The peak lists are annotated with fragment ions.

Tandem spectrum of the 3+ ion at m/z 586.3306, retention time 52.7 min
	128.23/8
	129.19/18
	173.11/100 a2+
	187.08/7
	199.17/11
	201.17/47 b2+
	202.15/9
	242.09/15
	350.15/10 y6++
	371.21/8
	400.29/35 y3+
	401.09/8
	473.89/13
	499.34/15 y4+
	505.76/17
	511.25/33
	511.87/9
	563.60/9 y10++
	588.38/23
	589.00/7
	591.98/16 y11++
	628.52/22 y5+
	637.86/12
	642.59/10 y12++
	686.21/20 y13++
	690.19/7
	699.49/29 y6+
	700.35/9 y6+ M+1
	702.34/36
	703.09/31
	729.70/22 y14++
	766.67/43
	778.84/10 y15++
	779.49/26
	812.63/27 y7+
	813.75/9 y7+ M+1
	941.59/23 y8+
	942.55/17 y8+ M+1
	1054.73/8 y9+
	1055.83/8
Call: TVVSSTGALELAEVPKR (prob. 99%)
Mods: none
Calculated mass: 1755.9731 Da
Intensity explained: 56%
Bond coverage: 13 of 16
Neutral mass: 1755.970 Da
Order not fixed by the main ion series: T1-V2, P15-R17

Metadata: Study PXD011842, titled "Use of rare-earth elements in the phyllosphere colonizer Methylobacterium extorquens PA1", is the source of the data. Species: Methylorubrum extorquens PA1. Enzyme used for proteolysis: trypsin. These are HCD spectra acquired on Orbitrap Fusion. Fragment tolerance: 0.5 m/z.